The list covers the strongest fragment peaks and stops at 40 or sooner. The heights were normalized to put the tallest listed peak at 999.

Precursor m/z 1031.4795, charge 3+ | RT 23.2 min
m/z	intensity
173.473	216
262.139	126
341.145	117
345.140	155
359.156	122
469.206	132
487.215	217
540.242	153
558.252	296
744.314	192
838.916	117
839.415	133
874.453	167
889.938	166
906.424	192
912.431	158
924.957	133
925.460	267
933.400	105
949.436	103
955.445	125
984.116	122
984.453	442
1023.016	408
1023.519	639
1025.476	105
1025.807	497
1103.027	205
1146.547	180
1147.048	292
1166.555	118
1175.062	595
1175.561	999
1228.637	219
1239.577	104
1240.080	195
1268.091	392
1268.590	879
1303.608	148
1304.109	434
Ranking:
1) AASEQAGEGSC(cam)PVATSSHHPEKPTSVLDDK (confidence 0.90)
Modifications: carbamidomethylation on C11
Elemental formula: C127H202N38O50S
Monoisotopic mass: 3091.4153 Da
Mass error: +0.5 ppm
Explained intensity: 85%
Backbone bonds with an ion: 14 of 29
Protein's organism: Schizosaccharomyces japonicus
Measured neutral mass: 3091.417 Da
Identified fragments: y2 262.139 | b4-H2O 341.145 | SEQ internal 345.140 | b4 359.156 | b5-H2O 469.206 | b5 487.215 | b6-H2O 540.242 | b6 558.252 | b8 744.314 | y15(2+) 838.916 | y15(2+)+i 839.415 | y8 874.453 | y17(2+) 924.957 | y17(2+)+i 925.460 | y28(3+) 984.116 | y19(2+) 1023.016 | y19(2+)+i 1023.519 | precursor-H2O(3+) 1025.476 | precursor-NH3(3+) 1025.807 | y20(2+) 1103.027 | y21(2+) 1146.547 | y21(2+)+i 1147.048 | y22-NH3(2+) 1166.555 | y22(2+) 1175.062 | y22(2+)+i 1175.561 | y11 1228.637 | y23(2+) 1239.577 | y23(2+)+i 1240.080 | y24(2+) 1268.091 | y24(2+)+i 1268.590 | y25(2+) 1303.608 | y25(2+)+i 1304.109

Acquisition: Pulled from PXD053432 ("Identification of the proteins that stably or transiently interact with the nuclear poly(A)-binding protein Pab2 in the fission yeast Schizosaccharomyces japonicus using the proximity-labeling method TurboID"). The sample was prepared from Schizosaccharomyces japonicus. Cells lysed in RIPA buffer; biotinylated proteins captured on streptavidin beads, trypsin-digested, desalted on SOLAµ plates; label-free nanoLC-MS/MS (Easy-nLC 1200, 60-min C18 gradient) on Orbitrap Fusion; MaxQuant search. The sample: material: vegetative cells; genotype: Pab2-TurboID fusion; treatment: bait: Pab2-TurboID proximity labeling; extract: streptavidin enrichment of biotinylated proteins. Peptides were produced with trypsin as the protease. Instrument: Orbitrap Fusion, HCD.